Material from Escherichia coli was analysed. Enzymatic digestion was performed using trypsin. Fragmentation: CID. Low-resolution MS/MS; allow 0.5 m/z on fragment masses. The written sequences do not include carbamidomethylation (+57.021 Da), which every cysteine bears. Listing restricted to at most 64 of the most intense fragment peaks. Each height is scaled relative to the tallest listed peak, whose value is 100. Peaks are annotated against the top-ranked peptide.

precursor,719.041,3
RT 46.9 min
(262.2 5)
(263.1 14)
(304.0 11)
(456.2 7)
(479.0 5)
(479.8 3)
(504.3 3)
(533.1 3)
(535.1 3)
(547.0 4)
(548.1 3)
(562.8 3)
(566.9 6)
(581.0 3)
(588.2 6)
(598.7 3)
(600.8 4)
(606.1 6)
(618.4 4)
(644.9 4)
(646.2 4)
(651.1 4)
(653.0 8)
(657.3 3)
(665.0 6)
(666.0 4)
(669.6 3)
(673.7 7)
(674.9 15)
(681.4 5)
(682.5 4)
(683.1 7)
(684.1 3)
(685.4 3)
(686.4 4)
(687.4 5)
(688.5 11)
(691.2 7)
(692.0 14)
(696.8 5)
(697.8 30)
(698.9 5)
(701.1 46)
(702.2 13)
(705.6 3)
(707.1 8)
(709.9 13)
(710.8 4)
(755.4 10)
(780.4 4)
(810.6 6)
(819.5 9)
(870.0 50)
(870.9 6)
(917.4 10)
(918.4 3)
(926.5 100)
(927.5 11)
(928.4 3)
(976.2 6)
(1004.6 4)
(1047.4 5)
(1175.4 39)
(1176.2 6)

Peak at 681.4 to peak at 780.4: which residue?
A gap of 99.0 fits valine (V), residue mass 99.1.

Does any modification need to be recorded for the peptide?
Yes (oxidation on M1).

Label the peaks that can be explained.
  681.4 y(5)
  780.4 y(6) +V
  755.4 y(12)++
  819.5 y(13)++ +Q
  870.0 y(14)++ +T
  926.5 y(15)++ +I
  976.2 y(16)++ +V
  1004.6 y(17)++ +G
  304.0 b(3) +M(ox)GV
  646.2 b(6) +ITQ
  688.5 b(12)++
  917.4 y(15)-H2O++

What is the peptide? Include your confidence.
M(ox)GVITQYQSHTLVQHIQR
Probability correct: 0.99

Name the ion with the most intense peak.
The peak at m/z 926.5 is y(15)++: the last 15 residues (ITQYQSHTLVQHIQR), charge 2+.

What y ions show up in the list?
y5, y6, y12, y13, y14, y15, y16 and y17.

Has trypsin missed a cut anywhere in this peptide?
Zero missed sites.

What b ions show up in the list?
b3, b6 and b12.